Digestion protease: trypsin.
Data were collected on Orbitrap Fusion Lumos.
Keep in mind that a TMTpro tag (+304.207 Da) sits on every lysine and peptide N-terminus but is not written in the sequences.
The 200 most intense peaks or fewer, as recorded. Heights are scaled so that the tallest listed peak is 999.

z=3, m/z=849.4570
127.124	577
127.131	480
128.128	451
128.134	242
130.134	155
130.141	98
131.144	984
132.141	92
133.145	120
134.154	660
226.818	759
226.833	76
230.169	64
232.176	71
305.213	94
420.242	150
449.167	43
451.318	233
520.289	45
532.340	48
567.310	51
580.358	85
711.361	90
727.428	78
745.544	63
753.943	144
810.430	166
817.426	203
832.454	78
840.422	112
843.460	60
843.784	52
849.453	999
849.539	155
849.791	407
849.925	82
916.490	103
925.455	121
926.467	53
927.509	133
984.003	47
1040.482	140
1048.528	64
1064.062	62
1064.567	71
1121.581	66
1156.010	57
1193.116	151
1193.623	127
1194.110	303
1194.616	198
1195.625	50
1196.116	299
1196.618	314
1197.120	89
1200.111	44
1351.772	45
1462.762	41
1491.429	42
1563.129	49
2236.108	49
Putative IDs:
1. DFGSVDN(deam)FKAEFEK (confident, 99%)
Molecular formula: C98[13C]21H179N19[15N]6O35 | Calculated monoisotopic mass: 2545.3522 Da | Explained intensity: 65% | Neutral mass: 2545.349 Da
Peak assignments: 849.45 = p^3 | 131.14 = tag reporter | 134.15 = tag reporter | 127.12 = tag reporter | 127.13 = tag reporter | 128.13 = tag reporter | 849.79 = p^3 13C | 128.13 = tag reporter | 451.32 = y1 | 810.43 = b5 | 130.13 = tag reporter | 420.24 = b1 | 753.94 = y7^2 | 1040.48 = b7 | 927.51 = y5 | 925.46 = b6 | 133.15 = tag reporter | 130.14 = tag reporter | 305.21 = cleaved tag | 132.14 = tag reporter | 711.36 = b4 | 580.36 = y2 | 727.43 = y3 | 1064.57 = y13^2 13C | 1048.53 = b13^2 | 1064.06 = y13^2 | 843.46 = p-H2O^3 | 926.47 = b6 13C | 843.78 = p-NH3^3 | 567.31 = b2 | 984.00 = b12^2